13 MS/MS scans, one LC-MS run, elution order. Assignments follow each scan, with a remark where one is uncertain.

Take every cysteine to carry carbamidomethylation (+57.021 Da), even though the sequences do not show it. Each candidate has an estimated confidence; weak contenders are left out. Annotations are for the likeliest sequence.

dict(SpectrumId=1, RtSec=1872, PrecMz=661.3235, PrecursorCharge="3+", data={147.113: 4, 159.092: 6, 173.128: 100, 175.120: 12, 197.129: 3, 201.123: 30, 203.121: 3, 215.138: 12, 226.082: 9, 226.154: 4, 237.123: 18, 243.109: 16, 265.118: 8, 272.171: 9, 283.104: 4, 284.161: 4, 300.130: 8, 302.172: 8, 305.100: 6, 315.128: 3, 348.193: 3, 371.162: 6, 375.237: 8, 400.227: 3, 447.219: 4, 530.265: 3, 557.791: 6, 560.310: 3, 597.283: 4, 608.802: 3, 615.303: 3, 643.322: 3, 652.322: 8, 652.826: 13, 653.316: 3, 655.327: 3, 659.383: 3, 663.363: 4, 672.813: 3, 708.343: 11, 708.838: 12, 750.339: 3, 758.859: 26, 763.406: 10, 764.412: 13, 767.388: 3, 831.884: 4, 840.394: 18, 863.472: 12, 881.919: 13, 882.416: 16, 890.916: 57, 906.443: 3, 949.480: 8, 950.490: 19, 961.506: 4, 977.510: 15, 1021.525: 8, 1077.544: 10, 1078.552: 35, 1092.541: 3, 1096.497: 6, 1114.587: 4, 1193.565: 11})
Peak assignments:
y1+ +R: 175.12
y3+ +VT: 375.24
y6+ +NAV: 659.38
y8+ +GF: 863.47
y9+ +N: 977.51
y10+ +H: 1114.59
y10++: 557.79
y11++ +D: 615.30
y12++ +D: 672.81
y13++ +A: 708.34
y14++ +T: 758.86
y15++ +Y: 840.39
y16++ +T: 890.92
b2+ +TV: 201.12
b3+ +T: 302.17
y14-NH3++: 750.34
y15-NH3++: 831.88
y16-H2O++: 881.92
y16-NH3++: 882.42
b3-H2O+: 284.16
b4-H2O+: 447.22
a2+: 173.13
internal TY-CO: 237.12
internal TY: 265.12
Call: TVTYTADDHNGFNAVVTR as its M+1 isotope
Reliability: 0.90
Share of listed intensity explained: 57%
Source protein: Uncharacterized protein (PSYICH_LOCUS5905, A0A9P0CVG5)
Neutral mass: 1980.949 Da (M+1 peak)
Residues the ladder does not order: T1-V2, G11-F12, N13-V15, V16-T17

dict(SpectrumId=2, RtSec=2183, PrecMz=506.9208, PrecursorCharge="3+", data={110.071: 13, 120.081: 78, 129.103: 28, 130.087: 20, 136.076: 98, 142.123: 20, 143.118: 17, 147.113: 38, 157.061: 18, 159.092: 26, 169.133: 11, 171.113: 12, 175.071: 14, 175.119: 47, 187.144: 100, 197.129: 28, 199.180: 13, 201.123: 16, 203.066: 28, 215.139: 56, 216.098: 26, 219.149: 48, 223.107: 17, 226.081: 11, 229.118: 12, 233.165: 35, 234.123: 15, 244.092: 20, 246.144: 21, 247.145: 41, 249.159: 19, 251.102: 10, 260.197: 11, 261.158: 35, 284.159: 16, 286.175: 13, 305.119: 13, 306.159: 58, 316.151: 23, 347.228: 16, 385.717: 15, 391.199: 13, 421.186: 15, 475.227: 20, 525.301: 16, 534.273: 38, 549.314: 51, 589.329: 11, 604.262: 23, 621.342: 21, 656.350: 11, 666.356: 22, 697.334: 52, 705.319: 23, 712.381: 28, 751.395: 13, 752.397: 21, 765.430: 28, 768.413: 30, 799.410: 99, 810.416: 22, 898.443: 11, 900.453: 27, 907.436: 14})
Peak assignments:
y1+ +R: 175.12
y4+ +NGE: 475.23
y5+ +E: 604.26
y6+ +T: 705.32
b2+ +TL: 215.14
b3+ +A: 286.18
b2-H2O+: 197.13
a2+: 187.14
Call: TLAVAEDLTENGER as its M+1 isotope
Reliability: 0.90
Share of listed intensity explained: 18%
Source protein: Pyruvate carboxylase (PSYICH_LOCUS11609, A0A9P0CYZ9)
Neutral mass: 1517.741 Da (M+1 peak)
Residues the ladder does not order: T1-L2, V4-L8, N11-E13

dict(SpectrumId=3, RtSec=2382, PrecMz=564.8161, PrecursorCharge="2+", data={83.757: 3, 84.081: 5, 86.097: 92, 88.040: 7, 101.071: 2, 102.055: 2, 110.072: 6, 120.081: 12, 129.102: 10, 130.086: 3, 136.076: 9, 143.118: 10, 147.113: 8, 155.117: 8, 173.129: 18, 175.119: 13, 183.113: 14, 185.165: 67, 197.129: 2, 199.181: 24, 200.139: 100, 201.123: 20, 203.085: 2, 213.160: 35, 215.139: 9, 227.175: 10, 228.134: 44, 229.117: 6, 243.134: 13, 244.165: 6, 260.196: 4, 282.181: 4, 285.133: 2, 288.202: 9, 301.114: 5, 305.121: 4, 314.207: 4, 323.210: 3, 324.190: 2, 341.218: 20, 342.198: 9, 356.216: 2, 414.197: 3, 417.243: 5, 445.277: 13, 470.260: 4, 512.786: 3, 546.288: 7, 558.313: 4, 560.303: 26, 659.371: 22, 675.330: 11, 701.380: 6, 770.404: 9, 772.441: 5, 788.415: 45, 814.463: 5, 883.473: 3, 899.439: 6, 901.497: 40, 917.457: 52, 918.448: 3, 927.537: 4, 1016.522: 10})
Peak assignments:
y1+ +K: 147.11
y2+ +L: 260.20
y4+ +GQ: 445.28
y5+ +N[Deamidated]: 560.30
y6+ +V: 659.37
y7+ +E: 788.42
y8+ +L: 901.50
b2+ +NL: 228.13
b3+ +L: 341.22
b4+ +E: 470.26
y1-H2O+: 129.10
y1-NH3+: 130.09
y7-H2O+: 770.40
b3-H2O+: 323.21
b3-NH3+: 324.19
a2+: 200.14
internal LL-CO: 199.18
internal EV-CO: 201.12
internal LE-CO: 215.14
internal LL: 227.18
internal EV: 229.12
internal LE: 243.13
internal N[Deamidated]GQ: 301.11
internal LLE: 356.22
internal N[Deamidated]GQL: 414.20
K-NH3 immonium: 84.08
L/I immonium: 86.10
Q immonium: 101.07
E immonium: 102.06
Call: NLLEVN[Deamidated]GQLK
Reliability: 0.99
Share of listed intensity explained: 60%
Source protein: Apolipophorin (PSYICH_LOCUS3168, A0A9P0CET2)
Neutral mass: 1127.618 Da
Residues the ladder does not order: N1-L2, G7-Q8

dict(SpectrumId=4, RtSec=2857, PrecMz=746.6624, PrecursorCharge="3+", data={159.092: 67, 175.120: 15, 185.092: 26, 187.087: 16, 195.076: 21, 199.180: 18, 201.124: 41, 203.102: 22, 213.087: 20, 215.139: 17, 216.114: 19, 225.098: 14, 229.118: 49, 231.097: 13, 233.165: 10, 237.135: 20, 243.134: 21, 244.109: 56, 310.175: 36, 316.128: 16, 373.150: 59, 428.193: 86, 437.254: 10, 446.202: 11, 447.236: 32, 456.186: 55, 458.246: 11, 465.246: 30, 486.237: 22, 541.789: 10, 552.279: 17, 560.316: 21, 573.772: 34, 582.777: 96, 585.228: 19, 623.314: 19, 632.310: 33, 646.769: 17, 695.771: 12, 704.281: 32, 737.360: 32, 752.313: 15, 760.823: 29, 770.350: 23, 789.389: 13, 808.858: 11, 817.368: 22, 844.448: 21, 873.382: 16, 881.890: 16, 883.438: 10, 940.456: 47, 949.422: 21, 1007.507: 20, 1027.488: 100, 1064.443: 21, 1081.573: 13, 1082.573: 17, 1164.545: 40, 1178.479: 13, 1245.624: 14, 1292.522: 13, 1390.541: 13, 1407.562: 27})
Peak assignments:
y2+ +YK: 310.18
y3+ +H: 447.24
y4+ +L: 560.32
y6+ +ND: 789.39
y7+ +C: 949.42
y8+ +D: 1064.44
y9+ +N: 1178.48
y10+ +N: 1292.52
y10++: 646.77
y11+ +D: 1407.56
y11++: 704.28
y12++ +I: 760.82
y13++ +L: 817.37
y14++ +E: 881.89
b2+ +ET: 231.10
y11-NH3+: 1390.54
y11-NH3++: 695.77
y12-NH3++: 752.31
y13-NH3++: 808.86
y14-NH3++: 873.38
b2-H2O+: 213.09
b4-H2O+: 456.19
b5-H2O+: 585.23
a2+: 203.10
internal GWE: 373.15
W immonium: 159.09
Call: ETGWELIDNNDCNDLHYK as its M+2 isotope
Reliability: 0.99
Share of listed intensity explained: 37%
Source protein: Proteasome subunit beta (PSYICH_LOCUS10432, A0A9P0GI51)
Neutral mass: 2236.965 Da (M+2 peak)
Residues the ladder does not order: E1-T2, G3-W4, N13-D14, Y17-K18

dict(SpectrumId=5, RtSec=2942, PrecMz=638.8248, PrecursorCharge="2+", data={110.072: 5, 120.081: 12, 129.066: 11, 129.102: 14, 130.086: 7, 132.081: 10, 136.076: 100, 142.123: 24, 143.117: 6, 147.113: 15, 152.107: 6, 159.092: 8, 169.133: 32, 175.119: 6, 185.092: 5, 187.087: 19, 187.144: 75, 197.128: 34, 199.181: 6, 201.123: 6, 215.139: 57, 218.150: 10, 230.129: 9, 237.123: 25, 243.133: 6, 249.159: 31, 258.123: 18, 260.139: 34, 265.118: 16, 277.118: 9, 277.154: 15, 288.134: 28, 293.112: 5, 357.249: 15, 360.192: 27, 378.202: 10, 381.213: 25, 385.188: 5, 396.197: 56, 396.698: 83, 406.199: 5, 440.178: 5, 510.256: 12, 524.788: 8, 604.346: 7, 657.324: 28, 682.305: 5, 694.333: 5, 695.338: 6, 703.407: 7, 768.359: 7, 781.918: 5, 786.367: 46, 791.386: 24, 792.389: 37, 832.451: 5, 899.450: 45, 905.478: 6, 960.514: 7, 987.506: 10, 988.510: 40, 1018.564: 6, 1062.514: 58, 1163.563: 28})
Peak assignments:
y1+ +R: 175.12
y5+: 694.33
y6+ +P: 791.39
y6++: 396.20
y8+ +PV: 987.51
b2+ +TW: 288.13
b3+ +P: 385.19
a2+: 260.14
internal PYV: 360.19
Y immonium: 136.08
W immonium: 159.09
y6++ isotope: 396.70
y5+ isotope: 695.34
y6+ isotope: 792.39
y8+ isotope: 988.51
Call: TWPVPPYVCR as its M+2 isotope
Reliability: 0.65
Neutral mass: 1275.635 Da (M+2 peak)

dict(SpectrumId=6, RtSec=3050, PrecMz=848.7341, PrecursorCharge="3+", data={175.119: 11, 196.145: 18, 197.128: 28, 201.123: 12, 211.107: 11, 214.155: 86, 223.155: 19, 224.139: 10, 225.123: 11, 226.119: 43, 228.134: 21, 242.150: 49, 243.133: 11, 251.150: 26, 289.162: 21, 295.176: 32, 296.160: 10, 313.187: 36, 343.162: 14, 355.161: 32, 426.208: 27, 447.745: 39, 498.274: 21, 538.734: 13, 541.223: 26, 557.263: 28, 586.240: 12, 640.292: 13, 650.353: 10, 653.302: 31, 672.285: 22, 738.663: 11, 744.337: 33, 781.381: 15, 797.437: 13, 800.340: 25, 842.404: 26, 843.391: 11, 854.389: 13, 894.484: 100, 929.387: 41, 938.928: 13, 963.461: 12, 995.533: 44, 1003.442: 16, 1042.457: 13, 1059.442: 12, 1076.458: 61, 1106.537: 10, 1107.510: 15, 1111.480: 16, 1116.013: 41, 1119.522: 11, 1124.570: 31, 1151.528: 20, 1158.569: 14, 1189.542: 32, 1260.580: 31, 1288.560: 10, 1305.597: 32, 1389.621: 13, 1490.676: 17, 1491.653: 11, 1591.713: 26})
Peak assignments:
y1+ +R: 175.12
y2+ +N: 289.16
y4+ +MH: 557.26
y5+ +D: 672.29
y6+ +Q: 800.34
y7+ +E: 929.39
y8+ +F: 1076.46
y8++: 538.73
y9+ +L: 1189.54
y10+ +A: 1260.58
y11+ +E: 1389.62
y12+ +T: 1490.68
y13+ +T: 1591.71
y16++ +ADV: 938.93
y17++ +E: 1003.44
y19++ +PQ: 1116.01
y19+++: 744.34
y20++ +A: 1151.53
b2+ +QI: 242.15
b3+ +A: 313.19
y8-NH3+: 1059.44
b2-H2O+: 224.14
b2-NH3+: 225.12
b3-H2O+: 295.18
b3-NH3+: 296.16
a2+: 214.16
p-H2O+++: 842.40
internal VT: 201.12
internal PQ: 226.12
internal PQE: 355.16
internal PQEAD: 541.22
internal PQEADV: 640.29
Call: QIAPQEADVTTEALFEQDMHNR as its M+1 isotope
Reliability: 0.99
Share of listed intensity explained: 56%
Source protein: Fimbrin (PSYICH_LOCUS4204, A0A9P0CKT6)
Neutral mass: 2543.180 Da (M+1 peak)
Residues the ladder does not order: Q1-I2, P4-Q5, A7-V9, M19-H20

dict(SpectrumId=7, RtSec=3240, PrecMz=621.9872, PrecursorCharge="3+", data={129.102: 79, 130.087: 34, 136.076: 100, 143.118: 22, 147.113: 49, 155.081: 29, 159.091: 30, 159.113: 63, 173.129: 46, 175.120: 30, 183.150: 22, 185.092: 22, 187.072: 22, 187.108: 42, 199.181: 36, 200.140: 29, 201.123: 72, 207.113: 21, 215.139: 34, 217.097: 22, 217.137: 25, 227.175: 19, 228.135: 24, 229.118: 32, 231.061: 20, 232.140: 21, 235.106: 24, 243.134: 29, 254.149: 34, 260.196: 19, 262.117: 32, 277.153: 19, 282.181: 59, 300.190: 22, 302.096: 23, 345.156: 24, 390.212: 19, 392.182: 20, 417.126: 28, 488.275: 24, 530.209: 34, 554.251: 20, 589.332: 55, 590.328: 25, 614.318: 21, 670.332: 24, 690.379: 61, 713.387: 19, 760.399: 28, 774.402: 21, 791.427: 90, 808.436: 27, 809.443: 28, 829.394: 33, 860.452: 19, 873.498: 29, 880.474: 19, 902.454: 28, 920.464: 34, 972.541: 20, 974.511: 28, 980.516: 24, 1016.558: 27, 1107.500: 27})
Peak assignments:
y1+ +K: 147.11
y2+ +L: 260.20
y5+ +TNN: 589.33
y6+ +T: 690.38
y7+ +T: 791.43
y8+ +E: 920.46
b2+ +VS: 187.11
b3+ +I: 300.19
b8+: 829.39
y1-H2O+: 129.10
y1-NH3+: 130.09
y7-NH3+: 774.40
y8-H2O+: 902.45
b3-H2O+: 282.18
a2+: 159.11
internal DDA: 302.10
internal DDAD: 417.13
Call: VSIIDDADLETTTNNLK as its M+2 isotope
Reliability: 0.99
Share of listed intensity explained: 36%
Source protein: Uncharacterized protein (PSYICH_LOCUS12260, A0A9P0GKL5)
Neutral mass: 1862.940 Da (M+2 peak)
Residues the ladder does not order: V1-S2, I4-D8, T13-N15

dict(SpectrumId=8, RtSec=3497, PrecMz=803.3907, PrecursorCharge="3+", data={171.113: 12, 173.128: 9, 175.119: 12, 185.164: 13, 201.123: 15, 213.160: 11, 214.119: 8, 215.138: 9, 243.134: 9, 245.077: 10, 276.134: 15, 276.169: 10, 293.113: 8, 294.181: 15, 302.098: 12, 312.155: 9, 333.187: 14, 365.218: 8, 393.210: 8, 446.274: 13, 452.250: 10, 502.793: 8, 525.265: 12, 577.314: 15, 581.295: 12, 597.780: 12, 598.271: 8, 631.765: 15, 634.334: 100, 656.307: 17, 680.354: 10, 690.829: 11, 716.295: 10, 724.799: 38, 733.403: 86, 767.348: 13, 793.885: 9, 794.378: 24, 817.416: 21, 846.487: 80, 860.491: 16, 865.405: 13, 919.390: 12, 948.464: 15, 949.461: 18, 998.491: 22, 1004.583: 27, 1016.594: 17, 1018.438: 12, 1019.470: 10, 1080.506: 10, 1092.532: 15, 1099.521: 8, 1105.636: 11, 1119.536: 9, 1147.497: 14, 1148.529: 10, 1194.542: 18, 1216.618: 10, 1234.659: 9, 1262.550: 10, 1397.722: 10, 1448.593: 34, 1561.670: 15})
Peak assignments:
y1+ +R: 175.12
y2+ +T: 276.17
y3+ +G: 333.19
y4+ +I: 446.27
y5+ +M: 577.31
y6+ +G: 634.33
y7+ +V: 733.40
y8+ +I: 846.49
y10+ +GI: 1016.59
b2+ +FQ: 276.13
b7+: 919.39
b9+ +VE: 1147.50
b10++ +D: 631.77
b12+ +EG: 1448.59
b12++: 724.80
b13+ +I: 1561.67
b12-NH3++: 716.30
internal GI: 171.11
internal IV-CO: 185.16
internal IV: 213.16
internal ED: 245.08
internal DEG: 302.10
Call: FQEDRNEVEDEGIIVGMIGTR as its M+1 isotope
Reliability: 0.99
Share of listed intensity explained: 52%
Source protein: Uncharacterized protein (PSYICH_LOCUS10808, A0A9P0GJ84)
Neutral mass: 2407.150 Da (M+1 peak)
Residues the ladder does not order: F1-Q2, E3-E7, V8-E9

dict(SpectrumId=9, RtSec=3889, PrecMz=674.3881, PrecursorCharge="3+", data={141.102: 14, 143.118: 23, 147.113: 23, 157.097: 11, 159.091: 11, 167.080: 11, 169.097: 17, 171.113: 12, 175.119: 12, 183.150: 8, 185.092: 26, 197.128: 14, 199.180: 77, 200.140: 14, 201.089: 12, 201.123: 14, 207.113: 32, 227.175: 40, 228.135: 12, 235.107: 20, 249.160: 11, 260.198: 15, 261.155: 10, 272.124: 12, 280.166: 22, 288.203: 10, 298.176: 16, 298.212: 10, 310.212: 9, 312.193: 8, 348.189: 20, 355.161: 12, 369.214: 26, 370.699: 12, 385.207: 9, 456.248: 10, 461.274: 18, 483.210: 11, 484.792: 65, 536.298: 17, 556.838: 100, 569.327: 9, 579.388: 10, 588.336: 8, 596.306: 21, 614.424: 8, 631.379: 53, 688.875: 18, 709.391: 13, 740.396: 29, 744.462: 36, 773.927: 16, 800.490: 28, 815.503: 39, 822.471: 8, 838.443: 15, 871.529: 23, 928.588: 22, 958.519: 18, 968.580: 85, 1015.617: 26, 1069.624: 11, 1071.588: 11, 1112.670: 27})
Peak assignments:
y1+ +K: 147.11
y2+ +L: 260.20
y5+ +QIL: 614.42
y7+ +AD: 800.49
y8+ +A: 871.53
y9+ +P: 968.58
y9++: 484.79
y10+ +T: 1069.62
b2+ +II: 227.18
b3+ +A: 298.21
b6+ +EAA: 569.33
b8+ +NG: 740.40
y12-H2O++: 631.38
a2+: 199.18
internal AEA: 272.12
internal PLT: 312.19
internal PAAD: 355.16
internal GPLT: 369.21
internal IAEA: 385.21
internal PAADQI: 596.31
Call: IIAEAANGPLTPAADQILLK as its M+2 isotope
Reliability: 0.98
Share of listed intensity explained: 42%
Source protein: glutamate dehydrogenase [NAD(P)(+)] (PSYICH_LOCUS13718, A0A9P0D849)
Neutral mass: 2020.142 Da (M+2 peak)
Residues the ladder does not order: E4-A6, N7-G8, P9-L10, A14-D15, Q16-L18

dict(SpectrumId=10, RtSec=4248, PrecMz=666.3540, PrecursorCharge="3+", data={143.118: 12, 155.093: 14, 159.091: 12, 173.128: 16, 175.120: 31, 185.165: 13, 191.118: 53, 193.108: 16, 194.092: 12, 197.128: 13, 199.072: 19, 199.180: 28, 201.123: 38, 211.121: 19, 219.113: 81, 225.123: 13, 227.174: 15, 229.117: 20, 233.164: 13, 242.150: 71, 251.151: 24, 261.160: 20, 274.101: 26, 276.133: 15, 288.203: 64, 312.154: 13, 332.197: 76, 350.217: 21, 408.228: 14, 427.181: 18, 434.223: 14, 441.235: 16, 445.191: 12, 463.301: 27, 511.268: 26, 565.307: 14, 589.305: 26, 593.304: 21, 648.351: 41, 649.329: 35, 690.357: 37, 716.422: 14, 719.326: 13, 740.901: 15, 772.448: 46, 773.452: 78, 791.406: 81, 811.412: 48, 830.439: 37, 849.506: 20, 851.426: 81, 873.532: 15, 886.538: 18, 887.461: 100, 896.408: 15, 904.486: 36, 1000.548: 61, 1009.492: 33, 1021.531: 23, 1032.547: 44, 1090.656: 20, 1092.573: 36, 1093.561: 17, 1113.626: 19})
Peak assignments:
y1+ +R: 175.12
y2+ +L: 288.20
y4+ +WD: 589.31
y5+ +T: 690.36
y6+ +T: 791.41
y7+ +L: 904.49
y9+ +GA: 1032.55
b2+ +HL: 251.15
b3+ +V: 350.22
b4+ +I: 463.30
b8+: 851.43
b10+ +LG: 1021.53
b10++: 511.27
b11+ +A: 1092.57
y7-NH3+: 887.46
internal LGA: 242.15
internal TGD: 274.10
W immonium: 159.09
Call: HLVITGDDLGALTTWDLR as its M+1 isotope
Reliability: 0.90
Share of listed intensity explained: 40%
Neutral mass: 1996.040 Da (M+1 peak)
Residues the ladder does not order: H1-L2, T5-D8, W15-D16

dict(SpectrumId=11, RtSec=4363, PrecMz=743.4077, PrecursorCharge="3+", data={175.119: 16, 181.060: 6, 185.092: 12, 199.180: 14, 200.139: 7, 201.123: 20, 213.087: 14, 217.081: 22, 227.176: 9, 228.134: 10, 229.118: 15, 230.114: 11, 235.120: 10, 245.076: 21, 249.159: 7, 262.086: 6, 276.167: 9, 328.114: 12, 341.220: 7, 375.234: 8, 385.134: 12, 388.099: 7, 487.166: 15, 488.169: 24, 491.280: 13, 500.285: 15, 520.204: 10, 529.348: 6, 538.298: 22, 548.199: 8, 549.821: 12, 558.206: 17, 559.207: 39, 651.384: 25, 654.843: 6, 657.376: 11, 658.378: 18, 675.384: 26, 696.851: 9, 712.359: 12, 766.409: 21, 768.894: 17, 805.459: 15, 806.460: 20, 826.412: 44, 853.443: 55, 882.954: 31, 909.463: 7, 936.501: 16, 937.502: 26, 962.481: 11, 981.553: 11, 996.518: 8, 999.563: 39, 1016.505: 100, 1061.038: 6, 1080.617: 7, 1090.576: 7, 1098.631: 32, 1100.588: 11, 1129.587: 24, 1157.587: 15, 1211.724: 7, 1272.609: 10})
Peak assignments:
y1+ +R: 175.12
y2+ +T: 276.17
y3+ +V: 375.23
y4+ +Y: 538.30
y5+ +L: 651.38
y6+ +D: 766.41
y7+ +S: 853.44
y8+ +Y: 1016.51
y9+ +I: 1129.59
b2+ +EV: 229.12
b6+: 675.38
b9+ +PLN: 999.56
b9++: 500.29
b10+ +V: 1098.63
b10++: 549.82
b11+ +I: 1211.72
b6-H2O+: 657.38
b9-H2O+: 981.55
b9-H2O++: 491.28
b10-H2O+: 1080.62
a2+: 201.12
internal LN-CO: 200.14
internal LN: 228.13
internal PH: 235.12
b6-H2O+ isotope: 658.38
Call: EVLPHVPLNVIYSDLYVTR as its M+1 isotope
Reliability: 0.99
Share of listed intensity explained: 49%
Source protein: Lipid droplet-regulating VLDL assembly factor AUP1 (PSYICH_LOCUS15192, A0A9P0DBC6)
Neutral mass: 2227.201 Da (M+1 peak)
Residues the ladder does not order: E1-V2, L3-V6, P7-N9

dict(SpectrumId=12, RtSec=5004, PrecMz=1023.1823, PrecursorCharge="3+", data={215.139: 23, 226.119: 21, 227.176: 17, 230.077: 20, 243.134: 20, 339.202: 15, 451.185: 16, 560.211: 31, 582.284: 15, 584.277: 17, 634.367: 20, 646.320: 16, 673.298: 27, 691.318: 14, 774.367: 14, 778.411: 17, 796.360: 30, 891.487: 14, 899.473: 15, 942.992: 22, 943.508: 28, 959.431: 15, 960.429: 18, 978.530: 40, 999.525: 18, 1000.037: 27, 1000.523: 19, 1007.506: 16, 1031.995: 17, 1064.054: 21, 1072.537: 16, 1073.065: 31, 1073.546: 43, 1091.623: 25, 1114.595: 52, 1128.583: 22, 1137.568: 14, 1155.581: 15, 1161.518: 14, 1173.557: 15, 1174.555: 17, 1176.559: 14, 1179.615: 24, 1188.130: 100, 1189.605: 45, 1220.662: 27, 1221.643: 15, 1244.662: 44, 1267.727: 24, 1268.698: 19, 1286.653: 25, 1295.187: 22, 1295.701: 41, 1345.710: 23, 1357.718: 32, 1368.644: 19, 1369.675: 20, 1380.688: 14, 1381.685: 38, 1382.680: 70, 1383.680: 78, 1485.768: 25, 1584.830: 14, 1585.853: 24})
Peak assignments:
y6+: 778.41
y7+ +L: 891.49
y8+ +S: 978.53
y9+ +I: 1091.62
y10+ +E: 1220.66
y11+ +H: 1357.72
y12+ +Q: 1485.77
y13+ +V: 1584.83
y15++ +NV: 899.47
y16++ +S: 942.99
y17++ +I: 999.53
y18++ +E: 1064.05
y19++ +T: 1114.60
y20++ +F: 1188.13
y21++ +I: 1244.66
y22++ +T: 1295.19
y23++ +T: 1345.71
b7+: 691.32
y20-NH3++: 1179.62
y22-NH3++: 1286.65
b6-H2O+: 560.21
b7-H2O+: 673.30
Call: AGSCTTIFTEISNVVQHEISLNNLYVR as its M+2 isotope
Reliability: 0.99
Share of listed intensity explained: 39%
Source protein: DUF3668 domain-containing protein (PSYICH_LOCUS2046, A0A9P0G7S9)
Neutral mass: 3066.525 Da (M+2 peak)
Residues the ladder does not order: A1-C4, N13-V14, N22-R27

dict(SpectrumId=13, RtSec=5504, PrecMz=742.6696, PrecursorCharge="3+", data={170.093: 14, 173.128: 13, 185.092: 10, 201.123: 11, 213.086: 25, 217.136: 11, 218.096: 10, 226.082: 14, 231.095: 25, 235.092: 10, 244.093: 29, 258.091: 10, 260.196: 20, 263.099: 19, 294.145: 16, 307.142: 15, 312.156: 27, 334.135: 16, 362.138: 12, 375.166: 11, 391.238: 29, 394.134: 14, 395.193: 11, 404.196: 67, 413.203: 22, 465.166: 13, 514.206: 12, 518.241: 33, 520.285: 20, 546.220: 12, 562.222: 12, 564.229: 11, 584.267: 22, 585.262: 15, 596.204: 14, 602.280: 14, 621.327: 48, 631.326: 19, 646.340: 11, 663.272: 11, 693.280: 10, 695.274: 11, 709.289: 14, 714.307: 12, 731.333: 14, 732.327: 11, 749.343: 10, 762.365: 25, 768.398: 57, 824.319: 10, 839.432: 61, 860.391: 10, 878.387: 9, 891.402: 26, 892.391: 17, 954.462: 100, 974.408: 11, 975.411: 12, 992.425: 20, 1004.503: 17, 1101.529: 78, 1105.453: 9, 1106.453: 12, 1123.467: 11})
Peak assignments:
y2+ +LK: 260.20
y3+ +M: 391.24
y4+ +E: 520.29
y5+ +T: 621.33
y6+ +F: 768.40
y7+ +A: 839.43
y8+ +D: 954.46
y9+ +F: 1101.53
b2+ +ET: 231.10
b6+: 602.28
b7+ +F: 749.34
b8+ +E: 878.39
b9+ +N: 992.43
b10+ +M: 1123.47
b2-H2O+: 213.09
b3-H2O+: 312.16
b4-H2O+: 413.20
b6-H2O+: 584.27
b6-NH3+: 585.26
b7-H2O+: 731.33
b7-NH3+: 732.33
b8-H2O+: 860.39
b9-H2O+: 974.41
b9-NH3+: 975.41
b10-H2O+: 1105.45
b10-NH3+: 1106.45
internal TV-CO: 173.13
internal TV: 201.12
internal EN-H2O: 226.08
internal EN: 244.09
internal TEM: 362.14
Call: ETVTNGFENMFDAFTEMLK as its M+2 isotope
Reliability: 0.99
Share of listed intensity explained: 60%
Source protein: Prostaglandin reductase 1 (PSYICH_LOCUS2548, A0A9P0G3Z1)
Neutral mass: 2224.987 Da (M+2 peak)
Residues the ladder does not order: E1-T2, V3-G6, L18-K19

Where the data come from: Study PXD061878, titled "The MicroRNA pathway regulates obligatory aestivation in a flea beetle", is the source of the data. Species: Psylliodes chrysocephalus. The protein sample was treated with trypsin for digestion. The spectra come from Q Exactive, and fragmentation was by HCD.